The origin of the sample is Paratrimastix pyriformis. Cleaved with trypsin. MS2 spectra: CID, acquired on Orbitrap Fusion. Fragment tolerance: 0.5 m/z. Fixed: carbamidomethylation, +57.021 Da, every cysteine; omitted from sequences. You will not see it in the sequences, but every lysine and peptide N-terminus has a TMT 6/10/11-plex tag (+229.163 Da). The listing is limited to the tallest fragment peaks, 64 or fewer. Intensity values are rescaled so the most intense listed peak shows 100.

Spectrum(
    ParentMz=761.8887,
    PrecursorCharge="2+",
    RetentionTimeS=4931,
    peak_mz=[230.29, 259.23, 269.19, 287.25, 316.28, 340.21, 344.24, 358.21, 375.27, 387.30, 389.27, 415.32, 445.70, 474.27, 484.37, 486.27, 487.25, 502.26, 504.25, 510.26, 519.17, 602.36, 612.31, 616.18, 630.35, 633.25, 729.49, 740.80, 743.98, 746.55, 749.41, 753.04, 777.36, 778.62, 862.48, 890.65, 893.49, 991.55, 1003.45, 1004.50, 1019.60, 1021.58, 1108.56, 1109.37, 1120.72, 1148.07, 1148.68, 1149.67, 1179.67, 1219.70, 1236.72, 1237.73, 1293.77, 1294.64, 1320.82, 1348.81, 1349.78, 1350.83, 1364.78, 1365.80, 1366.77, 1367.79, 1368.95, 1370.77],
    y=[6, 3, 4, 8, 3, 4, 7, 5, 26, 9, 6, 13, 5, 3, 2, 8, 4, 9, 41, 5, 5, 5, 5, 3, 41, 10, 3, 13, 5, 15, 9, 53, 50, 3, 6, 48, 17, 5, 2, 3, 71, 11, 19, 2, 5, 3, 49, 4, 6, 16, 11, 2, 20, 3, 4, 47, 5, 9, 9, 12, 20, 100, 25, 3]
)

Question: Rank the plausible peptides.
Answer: GGASQFIEEAER 0.99

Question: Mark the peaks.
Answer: a1 = 259.23, a2 = 316.28, b2 = 344.24, y3-NH3 = 358.21, y3 = 375.27, a3 = 387.30, b3 = 415.32, a4 = 474.27, b4-H2O = 484.37, y4-H2O = 486.27, b4 = 502.26, y4 = 504.25, a5 = 602.36, b5-H2O = 612.31, b5 = 630.35, y5 = 633.25, y6-NH3 = 729.49, y6 = 746.55, a6 = 749.41, precursor-H2O 2+ = 753.04, b6 = 777.36, b7 = 890.65, y7 = 893.49, y8-H2O = 1003.45, y8-NH3 = 1004.50, b8 = 1019.60, y8 = 1021.58, y9 = 1108.56, y9 M+1 = 1109.37, a9 = 1120.72, b9 = 1148.68, b9 M+1 = 1149.67, y10 = 1179.67, b10 = 1219.70, y11 = 1236.72, y11 M+1 = 1237.73, a11 = 1320.82, b11 = 1348.81, b11 M+1 = 1349.78

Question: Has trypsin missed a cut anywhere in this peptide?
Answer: No missed cleavages.

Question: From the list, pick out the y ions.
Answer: y3, y4, y5, y6, y7, y8, y9, y10 and y11.

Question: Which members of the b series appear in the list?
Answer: b2, b3, b4, b5, b6, b7, b8, b9, b10 and b11.